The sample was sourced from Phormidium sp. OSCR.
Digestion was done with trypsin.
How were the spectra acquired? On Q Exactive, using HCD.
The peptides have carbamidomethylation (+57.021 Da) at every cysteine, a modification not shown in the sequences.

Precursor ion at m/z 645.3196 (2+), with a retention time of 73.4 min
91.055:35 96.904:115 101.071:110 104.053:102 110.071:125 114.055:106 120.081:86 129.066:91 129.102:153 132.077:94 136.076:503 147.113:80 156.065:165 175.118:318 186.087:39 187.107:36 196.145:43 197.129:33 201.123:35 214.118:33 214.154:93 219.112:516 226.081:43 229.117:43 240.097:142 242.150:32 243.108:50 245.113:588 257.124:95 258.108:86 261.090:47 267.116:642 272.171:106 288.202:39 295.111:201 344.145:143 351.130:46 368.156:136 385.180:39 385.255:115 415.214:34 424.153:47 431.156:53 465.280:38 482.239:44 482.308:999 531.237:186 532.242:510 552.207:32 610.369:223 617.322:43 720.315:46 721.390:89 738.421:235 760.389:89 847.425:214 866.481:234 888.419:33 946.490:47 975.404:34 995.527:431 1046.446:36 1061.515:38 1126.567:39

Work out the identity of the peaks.
175.12 y1 | 288.20 y2 | 385.26 y3 | 482.31 y4 | 610.37 y5 | 738.42 y6 | 866.48 y7 | 995.53 y8 | 1126.57 y9 | 295.11 b2 | 424.15 b3 | 552.21 b4 | 465.28 y4-NH3 | 721.39 y6-NH3 | 267.12 a2 | 240.10 int. EQ-H2O | 257.12 int. QQ | 258.11 int. EQ | 261.09 int. ME | 385.18 int. QQQ | 101.07 imm(Q) | 104.05 imm(M) | 136.08 imm(Y)

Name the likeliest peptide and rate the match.
YMEQQQPPIR
Assignment confidence: 99%

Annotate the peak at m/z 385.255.
Ion: y3. m/z: 385.255. Corresponds to the last 3 residues (PIR), charge 1+.

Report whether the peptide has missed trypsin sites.
None.